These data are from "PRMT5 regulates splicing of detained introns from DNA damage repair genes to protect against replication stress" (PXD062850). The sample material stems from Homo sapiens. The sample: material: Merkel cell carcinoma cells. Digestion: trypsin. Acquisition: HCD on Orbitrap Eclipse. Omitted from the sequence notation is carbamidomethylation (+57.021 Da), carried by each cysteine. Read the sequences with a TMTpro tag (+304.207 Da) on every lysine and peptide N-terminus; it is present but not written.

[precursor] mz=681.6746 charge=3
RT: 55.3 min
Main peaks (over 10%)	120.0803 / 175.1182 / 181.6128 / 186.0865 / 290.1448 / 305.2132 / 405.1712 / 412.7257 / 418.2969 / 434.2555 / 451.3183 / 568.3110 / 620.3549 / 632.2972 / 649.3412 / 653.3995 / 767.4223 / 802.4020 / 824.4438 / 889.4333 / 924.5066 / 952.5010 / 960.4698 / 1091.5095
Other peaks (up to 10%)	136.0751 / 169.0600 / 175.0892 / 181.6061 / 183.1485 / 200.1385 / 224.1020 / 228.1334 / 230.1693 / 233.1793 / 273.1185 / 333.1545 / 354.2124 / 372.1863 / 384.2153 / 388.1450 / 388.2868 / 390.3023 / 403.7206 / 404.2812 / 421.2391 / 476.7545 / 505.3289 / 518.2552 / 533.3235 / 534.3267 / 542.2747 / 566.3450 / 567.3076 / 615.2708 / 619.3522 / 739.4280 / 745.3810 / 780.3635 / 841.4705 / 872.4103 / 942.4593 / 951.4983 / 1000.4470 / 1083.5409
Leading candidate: ISDFGQMASGLNIDDR
Match confidence: 99%
Not ruled out: none in contention
Mods: only the fixed ones | Explained intensity: 69% | Backbone bonds with an ion: 15 of 15 | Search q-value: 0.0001 | Organism: Homo sapiens
Peak assignments: 120.0803 imm F | 175.1182 y(1) | 186.0865 GQ internal | 200.1385 LN-CO internal | 228.1334 LN internal | 273.1185 y(2)-NH3 | 290.1448 y(2) | 305.2132 cleaved tag | 333.1545 FGQ internal | 372.1863 SGLN internal | 388.1450 y(3)-NH3 | 390.3023 a(1) | 405.1712 y(3) | 418.2969 b(1) | 505.3289 b(2) | 518.2552 y(4) | 615.2708 y(5)-NH3 | 620.3549 b(3) | 632.2972 y(5) | 739.4280 a(4) | 745.3810 y(6) | 767.4223 b(4) | 802.4020 y(7) | 824.4438 b(5) | 872.4103 y(8)-NH3 | 889.4333 y(8) | 924.5066 a(6) | 942.4593 y(9)-H2O | 952.5010 b(6) | 960.4698 y(9) | 1083.5409 b(7) | 1091.5095 y(10)